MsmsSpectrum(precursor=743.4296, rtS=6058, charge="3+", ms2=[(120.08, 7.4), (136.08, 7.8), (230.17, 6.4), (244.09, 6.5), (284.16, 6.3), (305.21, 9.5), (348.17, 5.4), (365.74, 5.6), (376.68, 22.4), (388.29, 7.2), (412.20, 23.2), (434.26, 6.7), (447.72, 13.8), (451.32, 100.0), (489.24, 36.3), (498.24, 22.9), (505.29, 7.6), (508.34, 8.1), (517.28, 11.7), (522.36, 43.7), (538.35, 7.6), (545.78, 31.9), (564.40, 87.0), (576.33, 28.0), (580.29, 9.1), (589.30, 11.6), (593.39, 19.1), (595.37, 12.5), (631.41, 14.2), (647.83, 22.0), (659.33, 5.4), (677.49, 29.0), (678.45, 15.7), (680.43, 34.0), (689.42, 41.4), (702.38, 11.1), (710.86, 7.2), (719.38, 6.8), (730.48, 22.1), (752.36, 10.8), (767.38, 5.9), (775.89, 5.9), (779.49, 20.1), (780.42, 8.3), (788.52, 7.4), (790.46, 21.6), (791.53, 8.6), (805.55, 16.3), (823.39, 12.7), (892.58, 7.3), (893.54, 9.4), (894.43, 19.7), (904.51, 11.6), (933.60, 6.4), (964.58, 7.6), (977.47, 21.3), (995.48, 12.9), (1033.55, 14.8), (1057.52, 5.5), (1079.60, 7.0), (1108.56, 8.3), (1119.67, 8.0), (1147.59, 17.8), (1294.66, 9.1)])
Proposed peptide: [+304.2071]-VVQVYADTQEINLK[+304.2071], probability 0.99
Bonds covered: 9 of 13
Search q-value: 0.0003
Taxon: Homo sapiens
Measured neutral mass: 2227.267 Da
Order taken from the database: V1-Q3, T8-E10
Ions assigned: 136.08 [imm. Y], 305.21 [whole tag], 451.32 [y1], 564.40 [y2], 631.41 [b3], 678.45 [y3], 730.48 [b4], 791.53 [y4], 893.54 [b5], 964.58 [b6], 1079.60 [b7]

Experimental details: The sample analysed here came from Homo sapiens. The sample: strain: GSC456; material: glioblastoma stem cells; health: glioblastoma; fraction: 04. The digesting enzyme was trypsin. The instrument was Orbitrap Fusion Lumos, and the fragmentation method was HCD.